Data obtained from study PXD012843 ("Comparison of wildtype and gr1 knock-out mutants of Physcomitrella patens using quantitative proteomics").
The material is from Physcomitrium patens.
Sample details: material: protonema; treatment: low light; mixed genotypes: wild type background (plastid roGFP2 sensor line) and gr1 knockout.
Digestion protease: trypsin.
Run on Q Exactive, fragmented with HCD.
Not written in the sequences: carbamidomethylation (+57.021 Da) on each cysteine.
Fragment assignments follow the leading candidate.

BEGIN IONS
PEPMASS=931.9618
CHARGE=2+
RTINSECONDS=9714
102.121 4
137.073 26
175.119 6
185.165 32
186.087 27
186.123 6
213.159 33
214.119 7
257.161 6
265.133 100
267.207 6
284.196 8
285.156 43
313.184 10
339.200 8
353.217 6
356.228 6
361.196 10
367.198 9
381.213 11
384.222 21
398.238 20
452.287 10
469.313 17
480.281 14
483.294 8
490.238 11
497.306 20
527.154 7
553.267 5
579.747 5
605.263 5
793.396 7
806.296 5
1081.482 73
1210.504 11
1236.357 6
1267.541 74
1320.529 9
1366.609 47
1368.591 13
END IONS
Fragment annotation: 175.119 [y1+], 361.196 [y2+], 490.238 [y3+], 605.263 [y4+], 1081.482 [y8+], 1210.504 [y9+], 1267.541 [y10+], 1366.609 [y11+], 213.159 [b2+], 284.196 [b3+], 398.238 [b4+], 497.306 [b5+], 381.213 [b4-NH3+], 480.281 [b5-NH3+], 185.165 [a2+], 469.313 [a5+], 186.087 [AN internal], 186.123 [NV-CO internal], 214.119 [NV internal], 285.156 [VAN internal], 313.184 [NVV internal], 384.222 [VANV internal]
Proposed sequence: IVANVVGEPTMFDEWR
How sure: confident, 99%
Chemical formula: C84H127N21O25S
Mass error: +3.1 ppm
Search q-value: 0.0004
Precursor neutral mass: 1861.909 Da